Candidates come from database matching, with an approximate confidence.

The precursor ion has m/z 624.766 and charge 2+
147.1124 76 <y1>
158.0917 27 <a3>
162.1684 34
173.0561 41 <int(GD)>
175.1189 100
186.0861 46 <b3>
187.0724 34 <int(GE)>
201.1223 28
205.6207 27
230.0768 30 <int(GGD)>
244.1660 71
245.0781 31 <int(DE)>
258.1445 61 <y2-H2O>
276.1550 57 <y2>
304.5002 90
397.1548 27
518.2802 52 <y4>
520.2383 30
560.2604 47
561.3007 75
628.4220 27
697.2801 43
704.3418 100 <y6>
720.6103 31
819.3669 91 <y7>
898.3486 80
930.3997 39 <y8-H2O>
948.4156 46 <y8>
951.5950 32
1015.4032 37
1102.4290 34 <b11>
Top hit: AGGDEDGEELEK, 99%
Modifications: none
Elemental formula: C49H77N13O25
Cleavages seen: 7 of 11
Protein's organism: Homo sapiens
Neutral mass: 1247.517 Da

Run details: Sample from Homo sapiens. Recorded for this sample: material: cells; extract: streptavidin pull-down of biotinylated proteins. Digest: trypsin. The peptides were measured on Q Exactive HF. Peaks come from MaxQuant's processed lists, in which most multiply charged fragments are given as 1+.